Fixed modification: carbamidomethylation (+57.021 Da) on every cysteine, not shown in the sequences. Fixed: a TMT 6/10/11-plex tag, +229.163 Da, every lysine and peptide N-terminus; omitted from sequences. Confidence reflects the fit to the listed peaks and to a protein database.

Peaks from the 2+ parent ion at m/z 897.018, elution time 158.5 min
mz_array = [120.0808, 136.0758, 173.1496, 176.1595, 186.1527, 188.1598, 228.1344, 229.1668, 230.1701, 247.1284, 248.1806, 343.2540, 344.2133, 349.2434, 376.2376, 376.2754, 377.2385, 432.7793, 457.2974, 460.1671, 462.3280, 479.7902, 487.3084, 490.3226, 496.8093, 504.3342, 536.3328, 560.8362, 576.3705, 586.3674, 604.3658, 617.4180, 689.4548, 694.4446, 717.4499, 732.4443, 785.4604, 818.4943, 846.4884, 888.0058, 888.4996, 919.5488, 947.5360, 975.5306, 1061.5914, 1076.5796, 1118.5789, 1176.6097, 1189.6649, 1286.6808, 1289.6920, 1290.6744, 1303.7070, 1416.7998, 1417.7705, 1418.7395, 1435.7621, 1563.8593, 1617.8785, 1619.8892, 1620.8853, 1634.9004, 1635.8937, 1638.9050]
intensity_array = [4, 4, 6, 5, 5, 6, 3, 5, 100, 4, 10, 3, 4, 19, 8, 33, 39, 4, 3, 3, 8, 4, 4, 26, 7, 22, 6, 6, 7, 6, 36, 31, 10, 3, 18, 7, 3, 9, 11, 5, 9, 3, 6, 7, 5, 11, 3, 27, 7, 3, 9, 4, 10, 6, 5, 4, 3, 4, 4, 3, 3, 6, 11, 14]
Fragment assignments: y1 +K at 376.28; y2 +Q at 504.33; y3 +I at 617.42; y4 +D at 732.44; y5 +N at 846.49; y6 +E at 975.53; y7 +T at 1076.58; y8 +L at 1189.66; y9 +N at 1303.71; y10 +L at 1416.80; b1 +F at 377.24; b2 +L at 490.32; b3 +N at 604.37; b4 +L at 717.45; b5 +T at 818.49; b6 +E at 947.54; b7 +N at 1061.59; b8 +D at 1176.61; b9 +I at 1289.69; y2-NH3 at 487.31; y9-NH3 at 1286.68; a1 at 349.24; a2 at 462.33; a3 at 576.37; a4 at 689.45; a6 at 919.55; precursor-H2O++ at 888.01; precursor-NH3++ at 888.50; int LN at 228.13; int TEND at 460.17; immonium F at 120.08; intact tag at 230.17
Top hit: FLNLTENDIQK
Conf.: confident
Mods: only the fixed ones
Theoretical neutral mass: 1792.0136 Da
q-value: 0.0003
From protein: Lymphocyte cytosolic protein 2 (LCP2, Q13094)
Protein positions: 46-56
Measured neutral mass: 1792.021 Da
Residues whose order the peaks leave open: none

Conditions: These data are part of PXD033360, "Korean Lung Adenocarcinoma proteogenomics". Species of origin: Homo sapiens. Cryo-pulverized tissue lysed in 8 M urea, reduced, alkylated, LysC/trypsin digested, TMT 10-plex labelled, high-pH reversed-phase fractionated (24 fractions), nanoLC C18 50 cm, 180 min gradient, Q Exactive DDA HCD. Conditions of this sample: material: lung tissue; clinical group: never-smoker lung adenocarcinoma without EGFR or ALK alteration; extract: tryptic peptides, high-pH reversed-phase fraction, global proteome; fraction: 11. Digest: trypsin. The peptide ions were fragmented by HCD; the mass spectrometer was Q Exactive.